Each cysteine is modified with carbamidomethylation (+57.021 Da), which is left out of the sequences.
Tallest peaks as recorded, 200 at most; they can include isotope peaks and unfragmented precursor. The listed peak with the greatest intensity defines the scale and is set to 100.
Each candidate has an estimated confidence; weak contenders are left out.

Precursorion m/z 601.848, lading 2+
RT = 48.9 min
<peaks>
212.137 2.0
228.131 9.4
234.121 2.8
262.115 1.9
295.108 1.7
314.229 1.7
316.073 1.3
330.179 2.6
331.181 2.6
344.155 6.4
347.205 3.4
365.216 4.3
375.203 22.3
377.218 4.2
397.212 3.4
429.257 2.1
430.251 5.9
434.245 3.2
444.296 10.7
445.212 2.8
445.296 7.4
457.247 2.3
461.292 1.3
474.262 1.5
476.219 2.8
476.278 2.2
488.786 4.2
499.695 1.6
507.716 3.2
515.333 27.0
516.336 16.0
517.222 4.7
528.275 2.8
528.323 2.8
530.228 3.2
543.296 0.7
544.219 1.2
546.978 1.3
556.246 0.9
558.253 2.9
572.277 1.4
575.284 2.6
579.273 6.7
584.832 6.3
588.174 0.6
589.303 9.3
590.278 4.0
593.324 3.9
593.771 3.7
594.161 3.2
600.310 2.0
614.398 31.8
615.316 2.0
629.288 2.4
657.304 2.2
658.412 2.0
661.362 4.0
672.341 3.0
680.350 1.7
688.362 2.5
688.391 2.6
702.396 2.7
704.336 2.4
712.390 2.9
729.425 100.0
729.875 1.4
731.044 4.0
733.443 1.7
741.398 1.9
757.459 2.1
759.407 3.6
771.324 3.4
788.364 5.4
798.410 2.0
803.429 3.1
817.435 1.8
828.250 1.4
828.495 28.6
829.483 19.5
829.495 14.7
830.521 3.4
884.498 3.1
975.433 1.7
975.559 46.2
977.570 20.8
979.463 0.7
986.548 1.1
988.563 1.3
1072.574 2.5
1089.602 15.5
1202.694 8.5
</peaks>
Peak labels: 444.296 is y(4), 515.333 is y(5) +A, 614.398 is y(6) +V, 729.425 is y(7) +D, 365.216 is y(7)++, 828.495 is y(8) +V, 975.559 is y(9) +F, 1089.602 is y(10) +N, 228.131 is b(2) +IN, 375.203 is b(3) +F, 589.303 is b(5) +VD, 688.362 is b(6) +V, 759.407 is b(7) +A, 712.390 is y(7)-NH3, 1072.574 is y(10)-NH3, 457.247 is b(4)-NH3, 572.277 is b(5)-NH3, 741.398 is b(7)-H2O, 798.410 is b(8)-H2O, 347.205 is a(3), 593.324 is precursor-NH3++, 1202.694 is precursor, 516.336 is y(5) isotope, 829.495 is y(8) isotope
Hits:
#1 INFVDVAGLVR, confident, 99%
Modifications: none
Molecular formula: C55H91N15O15
Matched intensity: 63%
Bond coverage: 7 of 10
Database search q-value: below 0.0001
Protein match: Ribosome-binding ATPase YchF (ychF, A0A0H3C709)
Position in protein: 69-79
Order taken from the database: G8-R11

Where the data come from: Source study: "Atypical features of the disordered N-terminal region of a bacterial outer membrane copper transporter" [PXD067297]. Source species: Caulobacter vibrioides NA1000. Sample conditions: strain: NA1000; medium: PYE. Proteolytic enzyme: trypsin. Note that the instrument was timsTOF Pro.